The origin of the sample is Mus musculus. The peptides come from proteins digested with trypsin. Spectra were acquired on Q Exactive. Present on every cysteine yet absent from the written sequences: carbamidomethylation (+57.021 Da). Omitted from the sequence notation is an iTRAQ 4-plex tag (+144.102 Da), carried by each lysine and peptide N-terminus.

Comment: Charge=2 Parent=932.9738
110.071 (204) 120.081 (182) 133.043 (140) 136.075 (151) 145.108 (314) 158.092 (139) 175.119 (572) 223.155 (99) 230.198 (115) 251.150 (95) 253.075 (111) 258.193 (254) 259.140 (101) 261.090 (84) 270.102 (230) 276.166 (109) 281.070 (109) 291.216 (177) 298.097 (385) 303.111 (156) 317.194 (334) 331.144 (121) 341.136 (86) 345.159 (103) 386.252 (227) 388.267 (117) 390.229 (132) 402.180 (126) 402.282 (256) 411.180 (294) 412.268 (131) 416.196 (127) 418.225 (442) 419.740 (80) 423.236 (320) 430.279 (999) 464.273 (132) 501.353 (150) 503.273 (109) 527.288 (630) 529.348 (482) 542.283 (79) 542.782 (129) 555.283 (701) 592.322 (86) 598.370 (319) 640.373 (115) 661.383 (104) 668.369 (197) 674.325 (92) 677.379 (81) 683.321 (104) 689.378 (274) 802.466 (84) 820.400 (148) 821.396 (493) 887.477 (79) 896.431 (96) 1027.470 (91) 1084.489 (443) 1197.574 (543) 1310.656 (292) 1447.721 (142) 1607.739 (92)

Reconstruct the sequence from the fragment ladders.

Neutral mass 1863.933 Da (precursor m/z 932.9738, 2+).

y series | from C-terminus | start H2O + H+ (19.018):
y1 175.119: +156.101 = R
y2 276.166: +101.047 = T
y3 423.236: +147.070 = F
y5 683.321: +260.085 = a gap that could be E + M
y7 896.431: +213.110 = a gap that could be G + R, or N + V
y8 1027.470: +131.039 = M
y9 1084.489: +57.019 = G
y10 1197.574: +113.085 = L/I
y11 1310.656: +113.082 = L/I
y12 1447.721: +137.065 = H
y13 1607.739: +160.018 = C(+57.02)
Step from the final y ion to the whole peptide (MH+): 257.20 = L/I with the terminal +144.10

b series, N-terminal residue first, counted from a proton (1.007):
b1 258.193: +257.186 = L/I with the terminal +144.10
b2 418.225: +160.032 = C(+57.02)
b3 555.283: +137.058 = H
b4 668.369: +113.086 = L/I

From these steps alone: LCHLLGM[213.110 Da][260.085 Da]FTR. L = Leu or Ile.

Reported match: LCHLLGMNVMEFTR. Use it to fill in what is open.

NV weighs 213.111, for the gap of 213.110.
ME weighs 260.083, for the gap of 260.085.
Its calculated mass is 1863.928 Da, and the precursor gives 1863.933.

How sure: 0.99
Peak assignments: b_3 = 555.283 | a_3 = 527.288 | y_1 = 175.119 | y_10 = 1197.574 | y_9 = 1084.489 | b_2 = 418.225 | int. CH = 298.097 | y_3 = 423.236 | whole tag = 145.108 | int. CHL = 411.180 | y_11 = 1310.656 | b_1 = 258.193 | int. CH-CO = 270.102 | imm. H = 110.071 | b_4 = 668.369 | imm. F = 120.081 | int. GMN = 303.111 | y_12 = 1447.721 | imm. C(cam) = 133.043 | y_1-NH3 = 158.092 | a_2 = 390.229 | int. LGMN = 416.196 | int. GMNV = 402.180 | a_1 = 230.198 | a_4 = 640.373 | y_2 = 276.166 | y_5 = 683.321 | int. MNV = 345.159 | y_2-NH3 = 259.140 | int. HL-CO = 223.155 | y_7 = 896.431 | int. HL = 251.150 | y_13 = 1607.739 | y_8 = 1027.470 | int. ME = 261.090 | b_8++ = 542.283